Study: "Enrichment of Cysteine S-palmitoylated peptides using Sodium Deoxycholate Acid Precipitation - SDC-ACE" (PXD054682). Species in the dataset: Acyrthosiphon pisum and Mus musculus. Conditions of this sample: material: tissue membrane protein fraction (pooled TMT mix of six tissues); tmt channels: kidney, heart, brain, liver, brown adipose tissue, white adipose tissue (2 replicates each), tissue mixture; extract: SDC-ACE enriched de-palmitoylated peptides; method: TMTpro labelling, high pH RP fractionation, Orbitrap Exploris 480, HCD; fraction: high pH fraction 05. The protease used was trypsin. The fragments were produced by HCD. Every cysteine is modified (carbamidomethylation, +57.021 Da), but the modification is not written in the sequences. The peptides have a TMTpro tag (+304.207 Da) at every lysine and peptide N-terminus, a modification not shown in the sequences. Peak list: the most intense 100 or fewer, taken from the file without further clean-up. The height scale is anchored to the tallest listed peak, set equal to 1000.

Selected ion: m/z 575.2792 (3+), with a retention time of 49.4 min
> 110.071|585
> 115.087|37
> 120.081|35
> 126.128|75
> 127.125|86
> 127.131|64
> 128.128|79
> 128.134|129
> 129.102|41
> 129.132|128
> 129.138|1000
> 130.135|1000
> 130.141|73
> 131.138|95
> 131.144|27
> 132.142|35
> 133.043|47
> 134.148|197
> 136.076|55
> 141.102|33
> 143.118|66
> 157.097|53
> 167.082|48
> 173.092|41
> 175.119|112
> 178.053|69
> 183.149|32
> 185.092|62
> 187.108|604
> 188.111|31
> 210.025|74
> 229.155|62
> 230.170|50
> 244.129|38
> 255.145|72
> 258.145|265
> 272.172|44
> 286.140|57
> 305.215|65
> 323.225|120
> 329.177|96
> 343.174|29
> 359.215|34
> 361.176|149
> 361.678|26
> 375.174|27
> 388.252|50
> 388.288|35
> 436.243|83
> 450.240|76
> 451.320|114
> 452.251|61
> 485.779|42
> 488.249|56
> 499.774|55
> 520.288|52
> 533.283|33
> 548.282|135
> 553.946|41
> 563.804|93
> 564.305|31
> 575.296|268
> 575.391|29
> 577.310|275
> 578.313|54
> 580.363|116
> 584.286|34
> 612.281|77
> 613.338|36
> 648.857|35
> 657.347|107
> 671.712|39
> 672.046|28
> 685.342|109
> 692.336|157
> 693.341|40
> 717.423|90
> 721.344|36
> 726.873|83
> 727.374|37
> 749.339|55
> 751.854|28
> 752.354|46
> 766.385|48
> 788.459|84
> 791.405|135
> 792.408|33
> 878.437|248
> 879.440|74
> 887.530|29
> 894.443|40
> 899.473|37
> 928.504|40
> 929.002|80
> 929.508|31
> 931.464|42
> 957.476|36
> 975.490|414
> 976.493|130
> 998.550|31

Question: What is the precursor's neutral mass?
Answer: Using (m/z − 1.00728) × 3, the mass is 1722.816 Da.

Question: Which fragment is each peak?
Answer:
110.071 → Imm-H
120.081 → Imm-F
126.128 → reporter ion
127.125 → reporter ion
127.131 → reporter ion
128.128 → reporter ion
128.134 → reporter ion
129.132 → reporter ion
129.138 → reporter ion
130.135 → reporter ion
130.141 → reporter ion
131.138 → reporter ion
131.144 → reporter ion
132.142 → reporter ion
133.043 → Imm-C(cam)
134.148 → reporter ion
175.119 → y1+
255.145 → y2-NH3+
272.172 → y2+
305.215 → cleaved tag
375.174 → b3++
452.251 → b1+
488.249 → y9++
520.288 → y4+
548.282 → b2-CH4SO+
553.946 → parent-CH4SO+++
577.310 → y5+
578.313 → y5+ iso1
584.286 → a2+
612.281 → b2+
685.342 → b3-CH4SO+
692.336 → y6+
693.341 → y6+ iso1
721.344 → a3+
749.339 → b3+
791.405 → y7+
792.408 → y7+ iso1
878.437 → y8+
879.440 → y8+ iso1
957.476 → y9-H2O+
975.490 → y9+
976.493 → y9+ iso1

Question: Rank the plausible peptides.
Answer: M[Oxidation]CHPSVDGFTPR
Certainty: 0.99

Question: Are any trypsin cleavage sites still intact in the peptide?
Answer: Missed sites: 0.

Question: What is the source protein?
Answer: Carbamoyl-phosphate synthase [ammonia], mitochondrial (Cps1, Q8C196, Mus musculus), residues 815 to 826.

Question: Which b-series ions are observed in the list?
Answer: b1, b2 and b3.

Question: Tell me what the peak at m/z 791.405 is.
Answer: m/z 791.405 = y7+; the last 7 residues (VDGFTPR), charge 1+.